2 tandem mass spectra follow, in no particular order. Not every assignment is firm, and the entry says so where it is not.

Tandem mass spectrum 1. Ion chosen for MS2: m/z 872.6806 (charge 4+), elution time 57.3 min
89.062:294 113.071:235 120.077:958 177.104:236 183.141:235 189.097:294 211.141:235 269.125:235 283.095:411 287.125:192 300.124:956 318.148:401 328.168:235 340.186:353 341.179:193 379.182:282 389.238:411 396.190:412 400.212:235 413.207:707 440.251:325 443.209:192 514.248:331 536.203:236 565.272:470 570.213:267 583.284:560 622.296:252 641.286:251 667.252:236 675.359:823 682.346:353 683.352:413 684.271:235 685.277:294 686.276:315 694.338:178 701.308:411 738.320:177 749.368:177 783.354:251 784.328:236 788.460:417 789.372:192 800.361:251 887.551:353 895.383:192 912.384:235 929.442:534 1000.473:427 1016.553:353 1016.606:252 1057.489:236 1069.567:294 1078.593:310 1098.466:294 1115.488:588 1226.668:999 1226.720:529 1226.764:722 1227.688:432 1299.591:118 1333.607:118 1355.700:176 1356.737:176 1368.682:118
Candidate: (+57.02)-NQLTSVGDEGGFAPNFNNNVEPLEVISQAIEK
Assignment confidence: 40%
Alternatives: none
Labelled peaks: 120.077 [imm F], 300.124 [b2+], 340.186 [EPL internal], 389.238 [y3+], 396.190 [b3-NH3+], 413.207 [b3+], 583.284 [b5-H2O+], 675.359 [y6+], 682.346 [b6-H2O+], 788.460 [y7+], 1016.553 [y9+], 1098.466 [b11-NH3+], 1115.488 [b11+], 1226.720 [y11+], 1333.607 [b13+]

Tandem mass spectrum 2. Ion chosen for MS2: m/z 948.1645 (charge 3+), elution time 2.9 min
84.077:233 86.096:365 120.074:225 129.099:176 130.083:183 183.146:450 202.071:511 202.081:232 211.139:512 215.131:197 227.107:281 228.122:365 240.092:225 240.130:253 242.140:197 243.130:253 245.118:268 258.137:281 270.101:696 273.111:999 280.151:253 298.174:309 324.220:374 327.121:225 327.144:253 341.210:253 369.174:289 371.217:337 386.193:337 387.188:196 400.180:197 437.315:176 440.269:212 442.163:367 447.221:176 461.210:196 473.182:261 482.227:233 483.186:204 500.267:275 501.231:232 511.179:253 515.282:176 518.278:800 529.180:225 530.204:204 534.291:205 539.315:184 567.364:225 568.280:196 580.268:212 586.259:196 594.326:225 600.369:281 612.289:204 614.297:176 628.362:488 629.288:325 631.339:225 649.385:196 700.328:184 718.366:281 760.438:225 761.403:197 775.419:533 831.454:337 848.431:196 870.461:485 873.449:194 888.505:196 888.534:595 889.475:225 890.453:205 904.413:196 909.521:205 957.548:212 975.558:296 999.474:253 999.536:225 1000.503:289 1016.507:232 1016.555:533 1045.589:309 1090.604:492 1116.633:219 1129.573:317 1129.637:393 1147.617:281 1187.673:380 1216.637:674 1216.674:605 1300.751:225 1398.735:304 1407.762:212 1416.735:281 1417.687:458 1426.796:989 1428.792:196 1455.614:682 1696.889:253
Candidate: KEISGIFLSNGPGDPLSLQQEIEEIK via the M+1 peak
Assignment confidence: 55%
Alternatives: KEISGIFLSN(+0.98)GPGDPLSLQQEIEEIK, probability 35%
The 1 Da shift has two readings: isotope or deamidation.
Labelled peaks for the first candidate: 86.096 [imm L/I], 130.083 [y1-NH3+], 240.130 [b2-H2O+], 298.174 [PLS internal], 500.267 [y4-H2O+], 515.282 [b5+], 518.278 [y4+], 539.315 [PLSLQ internal], 600.369 [a6+], 628.362 [b6+], 775.419 [b7+], 848.431 [y15++], 870.461 [y7-H2O+], 888.505 [b8+], 957.548 [b9-H2O+], 975.558 [b9+], 999.474 [y8-NH3+], 1016.507 [y8+], 1129.573 [b11-NH3+], 1216.637 [y10+], 1426.796 [y12+]

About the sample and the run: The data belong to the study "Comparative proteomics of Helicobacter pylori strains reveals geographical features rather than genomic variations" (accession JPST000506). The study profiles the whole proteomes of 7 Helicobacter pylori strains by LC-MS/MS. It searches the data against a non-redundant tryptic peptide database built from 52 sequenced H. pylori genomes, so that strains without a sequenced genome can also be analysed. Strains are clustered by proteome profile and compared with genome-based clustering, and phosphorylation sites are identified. Bacterial cell lysates digested with trypsin, with phosphopeptide analysis; LC-MS/MS on Q Exactive and TripleTOF 5600 instruments. Recorded for this sample: organism: Helicobacter pylori. Peptides were generated by digestion with trypsin.